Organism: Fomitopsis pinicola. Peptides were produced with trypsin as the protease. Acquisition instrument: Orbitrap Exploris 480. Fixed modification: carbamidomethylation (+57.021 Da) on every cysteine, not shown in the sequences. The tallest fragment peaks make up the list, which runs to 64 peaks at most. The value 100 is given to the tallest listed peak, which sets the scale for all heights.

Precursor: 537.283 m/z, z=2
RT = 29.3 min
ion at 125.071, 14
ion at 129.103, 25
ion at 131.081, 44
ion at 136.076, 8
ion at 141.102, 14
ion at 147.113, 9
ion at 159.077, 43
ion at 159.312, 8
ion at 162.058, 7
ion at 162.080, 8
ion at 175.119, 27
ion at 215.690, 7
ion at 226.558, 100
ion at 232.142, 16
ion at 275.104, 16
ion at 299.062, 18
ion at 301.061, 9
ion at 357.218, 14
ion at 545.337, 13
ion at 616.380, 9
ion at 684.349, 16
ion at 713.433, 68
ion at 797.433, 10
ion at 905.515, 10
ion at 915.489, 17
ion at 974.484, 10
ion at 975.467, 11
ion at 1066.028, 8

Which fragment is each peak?
a_2 = 131.081, b_2 = 159.077, y_1 = 175.119, y_7++ = 357.218, y_5 = 545.337, y_6 = 616.380, y_7 = 713.433, y_9 = 915.489

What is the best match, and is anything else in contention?
SASDPASLAVR
Probability: 0.99